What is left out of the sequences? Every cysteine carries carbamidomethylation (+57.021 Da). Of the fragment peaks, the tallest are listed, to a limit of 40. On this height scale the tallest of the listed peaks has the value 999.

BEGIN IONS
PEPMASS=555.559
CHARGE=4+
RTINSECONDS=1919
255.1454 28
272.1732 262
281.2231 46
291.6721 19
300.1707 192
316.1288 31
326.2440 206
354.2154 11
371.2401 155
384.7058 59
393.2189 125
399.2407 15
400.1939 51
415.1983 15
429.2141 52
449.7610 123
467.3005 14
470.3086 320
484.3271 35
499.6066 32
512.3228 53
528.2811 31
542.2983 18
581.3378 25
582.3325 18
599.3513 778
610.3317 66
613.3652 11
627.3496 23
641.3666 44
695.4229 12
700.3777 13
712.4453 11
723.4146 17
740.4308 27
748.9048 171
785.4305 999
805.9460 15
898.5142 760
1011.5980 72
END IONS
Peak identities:
ion	m/z
y(9)(2+)	700.3777
y(10)(2+) +P	748.9048
y(10)(3+)	499.6066
b(3) +DRQ	400.1939
b(5) +PL	610.3317
b(6) +I	723.4146
y(8)-17(2+)	627.3496
a(5)	582.3325
a(6)	695.4229
Possible identities:
- DRQPLIPERPIK(+226.08)DIFR - very low
Neutral mass: 2218.207 Da

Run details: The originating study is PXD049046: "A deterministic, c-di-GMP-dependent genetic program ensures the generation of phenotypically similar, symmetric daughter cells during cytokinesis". Taxonomy: Myxococcus xanthus. Recorded for this sample: material: cells; treatment: biotin 100 µM and cephalexin 35 µg/ml; time: 4 h; medium: 1% CTT liquid medium; extract: streptavidin enrichment of biotinylated proteins, on-bead tryptic digest. Cleaved with trypsin. Which instrument and fragmentation? Orbitrap Exploris 480 and HCD.